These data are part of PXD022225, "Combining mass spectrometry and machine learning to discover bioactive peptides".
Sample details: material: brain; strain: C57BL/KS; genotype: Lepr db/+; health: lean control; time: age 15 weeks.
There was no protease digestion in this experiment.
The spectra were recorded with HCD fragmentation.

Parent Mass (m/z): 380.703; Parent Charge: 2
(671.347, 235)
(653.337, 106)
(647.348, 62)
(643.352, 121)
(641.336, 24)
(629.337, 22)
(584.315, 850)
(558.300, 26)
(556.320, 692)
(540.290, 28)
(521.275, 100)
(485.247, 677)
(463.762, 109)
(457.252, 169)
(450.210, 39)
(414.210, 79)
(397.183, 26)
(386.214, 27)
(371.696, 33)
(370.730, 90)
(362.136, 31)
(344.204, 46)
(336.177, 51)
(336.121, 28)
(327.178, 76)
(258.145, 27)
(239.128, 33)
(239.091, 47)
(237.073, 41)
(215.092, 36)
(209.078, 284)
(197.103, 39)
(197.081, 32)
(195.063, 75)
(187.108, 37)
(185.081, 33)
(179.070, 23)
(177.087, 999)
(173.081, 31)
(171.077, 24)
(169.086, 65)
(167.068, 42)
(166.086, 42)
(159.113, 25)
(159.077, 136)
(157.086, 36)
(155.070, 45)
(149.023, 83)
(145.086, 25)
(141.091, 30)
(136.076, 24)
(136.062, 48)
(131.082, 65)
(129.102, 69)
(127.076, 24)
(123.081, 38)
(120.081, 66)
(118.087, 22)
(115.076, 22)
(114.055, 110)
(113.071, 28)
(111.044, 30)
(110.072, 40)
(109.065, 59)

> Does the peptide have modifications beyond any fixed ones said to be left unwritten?
Yes, specifically acetylation on the N-terminus.

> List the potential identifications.
1. [+42.0106]-AGRSAVSA	near certain

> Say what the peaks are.
177.087: y(2), 647.348: y(7), 114.055: b(1), 171.077: b(2), 327.178: b(3), 414.210: b(4), 485.247: b(5), 584.315: b(6), 671.347: b(7), 336.177: b(7)++, 159.077: y(2)-H2O, 258.145: y(3)-H2O, 629.337: y(7)-H2O, 397.183: b(4)-NH3, 653.337: b(7)-H2O, 386.214: a(4), 457.252: a(5), 556.320: a(6), 643.352: a(7), 371.696: precursor-H2O++, 159.113: int. VS-CO, 187.108: int. VS

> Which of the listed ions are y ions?
y2 and y7.